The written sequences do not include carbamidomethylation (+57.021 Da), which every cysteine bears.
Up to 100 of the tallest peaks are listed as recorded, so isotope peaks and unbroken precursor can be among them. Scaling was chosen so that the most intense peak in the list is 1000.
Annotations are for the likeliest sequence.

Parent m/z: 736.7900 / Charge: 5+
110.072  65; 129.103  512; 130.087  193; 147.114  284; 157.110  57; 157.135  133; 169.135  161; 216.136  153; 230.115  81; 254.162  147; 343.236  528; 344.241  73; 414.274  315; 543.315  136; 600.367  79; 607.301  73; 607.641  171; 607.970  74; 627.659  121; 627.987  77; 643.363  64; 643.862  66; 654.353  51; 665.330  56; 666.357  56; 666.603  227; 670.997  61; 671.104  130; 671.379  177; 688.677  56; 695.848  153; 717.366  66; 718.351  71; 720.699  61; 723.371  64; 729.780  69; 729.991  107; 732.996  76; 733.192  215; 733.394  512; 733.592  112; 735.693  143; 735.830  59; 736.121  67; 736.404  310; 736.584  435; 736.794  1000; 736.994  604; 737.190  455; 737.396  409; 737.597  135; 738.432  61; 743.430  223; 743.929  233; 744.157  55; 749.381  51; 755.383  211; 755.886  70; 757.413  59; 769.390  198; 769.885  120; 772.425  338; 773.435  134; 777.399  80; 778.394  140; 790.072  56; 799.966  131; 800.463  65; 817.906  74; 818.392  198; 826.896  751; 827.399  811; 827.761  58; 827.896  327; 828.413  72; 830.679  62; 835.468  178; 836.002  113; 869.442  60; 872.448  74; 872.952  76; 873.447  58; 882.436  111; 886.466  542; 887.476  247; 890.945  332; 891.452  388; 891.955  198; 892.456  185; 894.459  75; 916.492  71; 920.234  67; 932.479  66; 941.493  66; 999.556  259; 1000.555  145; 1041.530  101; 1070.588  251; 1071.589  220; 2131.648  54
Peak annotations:
- 147.114: y1 +K
- 343.236: y3 +PV
- 414.274: y4 +A
- 543.315: y5 +E
- 671.379: y6 +Q
- 772.425: y7 +T
- 886.466: y8 +N
- 999.556: y9 +I
- 1070.588: y10 +A
- 643.363: y12^2 +SK
- 743.430: y14^2 +SI
- 799.966: y15^2 +I
- 254.162: b2 +RP
- 777.399: b7
- 695.848: b12^2
- 769.390: b13^2 +F
- 826.896: b14^2 +D
- 890.945: b15^2 +K
- 670.997: b17^3 +TQ[+0.9840]
- 894.459: b24^3
- 129.103: y1-H2O
- 130.087: y1-NH3
- 654.353: y6-NH3
- 869.442: y8-NH3
- 818.392: b14-NH3^2
- 882.436: b15-NH3^2
- 733.192: parent-H2O^5
- 733.394: parent-NH3^5
- 736.794: parent^5
- 216.136: internal-SK
- 230.115: internal-TQ
- 110.072: imm(H)
- 344.241: y3 isotope
- 643.862: y12^2 isotope
- 733.592: parent-NH3^5 isotope
- 736.994: parent^5 isotope
- 737.190: parent^5 2nd isotope
- 737.396: parent^5 3rd isotope
- 743.929: y14^2 isotope
- 769.885: b13^2 isotope
- 773.435: y7 isotope
- 800.463: y15^2 isotope
- 827.399: b14^2 isotope
- 827.896: b14^2 2nd isotope
- 887.476: y8 isotope
- 891.452: b15^2 isotope
- 891.955: b15^2 2nd isotope
- 892.456: b15^2 3rd isotope
- 1000.555: y9 isotope
- 1071.589: y10 isotope
Proposed peptide: RPGHSLEAEREQFDKTQ[+0.9840]AISISKAINTQEAPVK
Conf.: probable
Close rivals: RPGHSLEAEREQFDKTQAISISKAINTQEAPVK via the M+1 peak [outside chance]
Precursor error: +4.6 ppm
Explained intensity: 72%
Bond coverage: 19 of 32
Species: Homo sapiens
Neutral mass: 3678.914 Da

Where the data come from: The sample was sourced from Homo sapiens. Digestion: trypsin. The spectra were recorded with HCD fragmentation.